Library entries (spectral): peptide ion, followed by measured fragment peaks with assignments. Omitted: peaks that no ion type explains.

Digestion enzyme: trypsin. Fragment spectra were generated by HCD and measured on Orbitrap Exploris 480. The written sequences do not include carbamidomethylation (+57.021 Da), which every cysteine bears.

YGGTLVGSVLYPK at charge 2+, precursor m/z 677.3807
129.103 85% y1-18
136.076 78% imm(Y)
147.113 19% y1
221.092 20% b2
244.166 67% y2
278.115 17% b3
329.184 11% int. GGTL
357.216 12% int. LVGS
361.150 20% b4-18
379.161 19% b4
407.231 26% y3
474.236 19% b5-18
573.308 13% b6-18
735.367 11% b8
763.437 100% y7
862.506 75% y8
975.594 29% y9
1133.653 11% y11
1190.686 17% y12
Estimated probability: 0.90

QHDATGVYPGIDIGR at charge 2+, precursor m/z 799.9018
101.071 45% a1
110.072 14% imm(H)
136.076 14% imm(Y)
175.119 11% y1
248.115 11% b2-18
249.098 21% b2-17
266.125 11% b2
345.225 20% y3
364.125 12% b3-17
435.161 14% b4-17
593.232 10% b6-17
692.301 17% b7-17
709.328 10% b7
727.415 45% y7
790.897 100% parent-18(2+)
855.365 10% b8-17
890.474 38% y8
1046.567 34% y10
1147.614 26% y11
1218.651 17% y12
1333.676 34% y13
Estimated probability: 0.99

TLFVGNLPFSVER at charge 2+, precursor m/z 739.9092
102.055 10% imm(E)
120.081 65% imm(F)
159.113 5% int. SV-28
175.119 14% y1
187.108 4% int. SV
187.144 53% a2
197.129 5% b2-18
200.140 5% int. NL-28
215.139 59% b2
217.136 10% int. PF-28
219.150 19% int. FV-28
228.135 4% int. NL
245.131 4% int. PF
247.143 9% int. FV
304.164 6% y2
362.209 42% b3
461.276 4% b4
615.322 4% b6-17
728.394 7% b7-17
734.385 96% y6
847.470 16% y7
961.511 20% y8
1018.534 100% y9
1117.602 51% y10
1264.675 30% y11
Estimated probability: 0.99